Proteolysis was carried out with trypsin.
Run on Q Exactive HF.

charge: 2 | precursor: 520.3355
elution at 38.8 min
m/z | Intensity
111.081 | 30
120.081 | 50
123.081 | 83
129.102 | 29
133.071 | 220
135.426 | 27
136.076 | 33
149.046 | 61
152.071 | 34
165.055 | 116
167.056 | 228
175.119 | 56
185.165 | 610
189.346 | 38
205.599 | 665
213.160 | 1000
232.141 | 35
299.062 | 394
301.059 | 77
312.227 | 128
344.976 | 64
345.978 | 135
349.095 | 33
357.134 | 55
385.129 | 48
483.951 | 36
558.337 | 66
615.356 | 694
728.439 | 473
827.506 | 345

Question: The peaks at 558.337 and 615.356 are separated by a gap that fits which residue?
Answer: Spacing 57.019 -> glycine (G), residue mass 57.021.

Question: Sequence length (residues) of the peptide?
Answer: 11 residues long.

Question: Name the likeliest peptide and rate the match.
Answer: VLVLGGGVLGR
Confidence in the match: very strong
Other candidates: none in contention

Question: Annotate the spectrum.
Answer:
213.160: b2
615.356: y7
185.165: a2
728.439: y8
827.506: y9
312.227: b3
558.337: y6
175.119: y1
232.141: y2

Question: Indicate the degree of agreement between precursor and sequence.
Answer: The calculated m/z is 520.3348, so the error is +1.4 ppm.

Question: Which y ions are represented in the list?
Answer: y1, y2, y6, y7, y8 and y9.